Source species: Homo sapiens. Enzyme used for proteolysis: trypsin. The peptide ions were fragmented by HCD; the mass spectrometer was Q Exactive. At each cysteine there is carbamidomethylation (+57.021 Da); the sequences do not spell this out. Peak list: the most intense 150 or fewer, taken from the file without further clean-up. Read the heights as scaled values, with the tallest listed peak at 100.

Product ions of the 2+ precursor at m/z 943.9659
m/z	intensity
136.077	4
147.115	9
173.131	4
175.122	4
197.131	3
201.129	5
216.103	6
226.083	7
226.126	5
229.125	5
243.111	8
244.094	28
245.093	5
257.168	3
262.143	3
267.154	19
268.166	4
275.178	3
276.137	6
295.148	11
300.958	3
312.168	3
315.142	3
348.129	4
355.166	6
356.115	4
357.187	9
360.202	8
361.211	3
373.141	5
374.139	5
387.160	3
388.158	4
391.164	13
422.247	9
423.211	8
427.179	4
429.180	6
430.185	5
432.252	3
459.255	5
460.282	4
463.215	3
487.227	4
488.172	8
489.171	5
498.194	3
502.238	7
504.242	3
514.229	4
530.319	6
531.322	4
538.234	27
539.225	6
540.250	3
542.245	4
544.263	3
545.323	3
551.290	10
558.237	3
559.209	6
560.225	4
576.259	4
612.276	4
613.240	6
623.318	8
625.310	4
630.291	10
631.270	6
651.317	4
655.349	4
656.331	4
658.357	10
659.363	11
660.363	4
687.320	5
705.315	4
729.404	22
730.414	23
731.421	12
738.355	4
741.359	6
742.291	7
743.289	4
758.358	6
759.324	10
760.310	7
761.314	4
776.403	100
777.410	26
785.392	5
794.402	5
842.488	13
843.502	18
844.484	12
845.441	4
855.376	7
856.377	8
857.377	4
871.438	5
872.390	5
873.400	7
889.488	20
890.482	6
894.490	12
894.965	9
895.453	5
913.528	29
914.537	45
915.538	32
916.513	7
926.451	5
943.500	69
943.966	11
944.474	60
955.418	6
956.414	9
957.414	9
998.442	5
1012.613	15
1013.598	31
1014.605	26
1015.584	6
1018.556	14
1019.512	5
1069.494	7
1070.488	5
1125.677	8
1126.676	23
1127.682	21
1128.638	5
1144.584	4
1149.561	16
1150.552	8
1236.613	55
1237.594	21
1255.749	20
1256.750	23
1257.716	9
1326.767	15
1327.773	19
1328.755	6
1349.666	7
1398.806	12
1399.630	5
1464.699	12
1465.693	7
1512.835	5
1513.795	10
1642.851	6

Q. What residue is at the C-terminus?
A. K, that is, lysine.

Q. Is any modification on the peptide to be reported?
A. No, none to report.

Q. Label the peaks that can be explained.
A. 147.115 (y1+); 267.154 (a2+); 275.178 (y2+); 295.148 (b2+); 348.129 (SME internal); 355.166 (PQE internal); 391.164 (FQD internal); 422.247 (y3+); 423.211 (b3+); 502.238 (PQEF internal); 538.234 (b4+); 551.290 (y4+); 651.317 (b5+); 738.355 (b6+); 776.403 (y6+); 777.410 (y6+ isotope); 889.488 (y7+); 943.966 (p++); 998.442 (b8+); 1149.561 (y9+); 1236.613 (y10+)

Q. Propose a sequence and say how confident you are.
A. FFQDISMEIPQEFQK
P(correct): 99%

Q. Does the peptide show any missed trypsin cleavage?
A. None.